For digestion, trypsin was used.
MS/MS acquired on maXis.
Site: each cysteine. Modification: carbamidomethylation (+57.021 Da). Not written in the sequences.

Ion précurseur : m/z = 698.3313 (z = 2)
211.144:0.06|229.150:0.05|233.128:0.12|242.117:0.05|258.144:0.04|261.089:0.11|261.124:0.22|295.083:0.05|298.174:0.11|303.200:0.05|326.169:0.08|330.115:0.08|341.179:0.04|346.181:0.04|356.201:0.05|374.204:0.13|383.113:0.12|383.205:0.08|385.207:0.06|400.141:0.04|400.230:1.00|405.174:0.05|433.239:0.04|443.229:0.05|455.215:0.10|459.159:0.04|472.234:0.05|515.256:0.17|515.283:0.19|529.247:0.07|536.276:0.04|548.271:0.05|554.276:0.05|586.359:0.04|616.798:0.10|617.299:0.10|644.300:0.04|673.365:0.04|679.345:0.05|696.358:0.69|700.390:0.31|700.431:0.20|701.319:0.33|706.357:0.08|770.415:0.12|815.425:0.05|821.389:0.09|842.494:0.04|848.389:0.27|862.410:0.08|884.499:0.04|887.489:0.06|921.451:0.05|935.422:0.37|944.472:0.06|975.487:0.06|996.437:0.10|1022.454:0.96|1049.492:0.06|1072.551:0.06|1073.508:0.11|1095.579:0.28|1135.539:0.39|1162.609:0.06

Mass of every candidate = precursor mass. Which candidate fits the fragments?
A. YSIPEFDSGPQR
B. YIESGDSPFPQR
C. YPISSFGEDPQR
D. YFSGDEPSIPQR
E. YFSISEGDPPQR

C = YPISSFGEDPQR.

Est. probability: 99%
Assigned peaks: y3 (400.23), y9 (1022.45), y10 (1135.54), y8 (935.42), y6 (701.32), y7 (848.39), b2 (261.12), y4 (515.26), b3 (374.20), a2 (233.13), internal PIS (298.17), y11++ isotope (617.30), b9 (996.44), y11++ (616.80), y3-NH3 (383.21), internal PI (211.14), internal PISS (385.21), b3-H2O (356.20), b5 (548.27), b4-H2O (443.23), y5 (644.30)